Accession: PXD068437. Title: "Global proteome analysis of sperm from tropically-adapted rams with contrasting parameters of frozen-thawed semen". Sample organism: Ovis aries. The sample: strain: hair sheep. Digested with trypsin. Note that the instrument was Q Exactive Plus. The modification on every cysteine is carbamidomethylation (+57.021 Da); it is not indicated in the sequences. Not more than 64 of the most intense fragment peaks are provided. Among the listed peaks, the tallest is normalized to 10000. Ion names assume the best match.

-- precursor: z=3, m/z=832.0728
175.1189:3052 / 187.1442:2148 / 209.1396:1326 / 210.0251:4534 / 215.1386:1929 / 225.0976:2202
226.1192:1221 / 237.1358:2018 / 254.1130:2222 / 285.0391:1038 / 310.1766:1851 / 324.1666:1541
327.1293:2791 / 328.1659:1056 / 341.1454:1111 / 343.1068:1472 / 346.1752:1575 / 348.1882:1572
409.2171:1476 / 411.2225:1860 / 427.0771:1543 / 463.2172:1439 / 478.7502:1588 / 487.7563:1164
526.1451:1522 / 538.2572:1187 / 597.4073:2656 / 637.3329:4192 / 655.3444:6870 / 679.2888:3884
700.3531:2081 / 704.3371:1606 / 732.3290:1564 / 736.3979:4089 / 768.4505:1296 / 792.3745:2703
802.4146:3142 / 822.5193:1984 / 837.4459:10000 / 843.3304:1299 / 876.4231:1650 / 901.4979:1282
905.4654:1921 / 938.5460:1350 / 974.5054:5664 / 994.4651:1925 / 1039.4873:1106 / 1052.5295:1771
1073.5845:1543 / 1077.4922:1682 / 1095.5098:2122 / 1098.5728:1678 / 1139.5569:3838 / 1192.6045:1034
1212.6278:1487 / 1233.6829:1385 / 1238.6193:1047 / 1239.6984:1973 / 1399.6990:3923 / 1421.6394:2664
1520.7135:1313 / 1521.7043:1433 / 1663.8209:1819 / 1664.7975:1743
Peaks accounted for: 175.1189 is y1; 324.1666 is int. SHV; 327.1293 is int. PND; 409.2171 is y3; 463.2172 is int. VEYA; 478.7502 is y8-18^2; 487.7563 is y8^2; 538.2572 is y4; 637.3329 is y5; 700.3531 is y12^2; 704.3371 is a7; 732.3290 is b7; 736.3979 is y6; 837.4459 is y7; 974.5054 is y8; 994.4651 is b9; 1073.5845 is y9; 1077.4922 is b10-18; 1095.5098 is b10; 1399.6990 is y12; 1421.6394 is b13; 1520.7135 is b14; 1521.7043 is b14 M+1; 1663.8209 is y14
Match: GSYSLSHVYTPNDVHTVVEYAR, probability 0.99
Calculated mass: 2493.1925 Da; Error: +1.7 ppm; Cleavages seen: 12 of 21; Order not shown by the fragments: G1-H7, P11-D13, Y20-A21